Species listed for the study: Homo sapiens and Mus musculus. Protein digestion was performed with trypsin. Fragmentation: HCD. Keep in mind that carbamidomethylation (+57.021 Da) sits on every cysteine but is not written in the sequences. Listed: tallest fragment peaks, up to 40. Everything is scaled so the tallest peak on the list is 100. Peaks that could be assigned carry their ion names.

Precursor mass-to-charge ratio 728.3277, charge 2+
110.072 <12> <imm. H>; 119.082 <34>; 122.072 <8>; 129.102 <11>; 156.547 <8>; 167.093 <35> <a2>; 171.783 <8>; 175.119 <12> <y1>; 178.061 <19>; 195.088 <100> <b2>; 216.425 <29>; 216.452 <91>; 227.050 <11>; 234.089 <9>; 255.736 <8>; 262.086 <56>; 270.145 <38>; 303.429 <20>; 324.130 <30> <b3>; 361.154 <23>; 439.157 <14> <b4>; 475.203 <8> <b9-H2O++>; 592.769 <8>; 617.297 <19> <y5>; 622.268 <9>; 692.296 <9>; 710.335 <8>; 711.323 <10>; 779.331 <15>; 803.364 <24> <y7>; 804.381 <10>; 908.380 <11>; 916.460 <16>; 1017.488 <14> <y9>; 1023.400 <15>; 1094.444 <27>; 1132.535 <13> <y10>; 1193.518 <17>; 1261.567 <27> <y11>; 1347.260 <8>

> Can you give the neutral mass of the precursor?
1454.641 Da = 2 × (m/z − 1.00728).

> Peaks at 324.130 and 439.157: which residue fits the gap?
Taking the difference yields 115.027, in agreement with aspartate (D), residue mass 115.027.

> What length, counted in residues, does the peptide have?
Residue count: 13.

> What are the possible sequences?
GHEDTIADQEANR, probability 99%

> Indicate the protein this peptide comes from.
Serum amyloid A-1 protein (Saa1, P05366, Mus musculus), residues 90 to 102.

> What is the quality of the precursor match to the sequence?
The computed m/z is 728.3266; the error is therefore +1.5 ppm.

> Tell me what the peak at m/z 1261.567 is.
That peak, m/z 1261.567, is y11: the last 11 residues (EDTIADQEANR), charge 1+.

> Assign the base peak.
What appears at m/z 195.088 is b2, namely the first 2 residues (GH), charge 1+.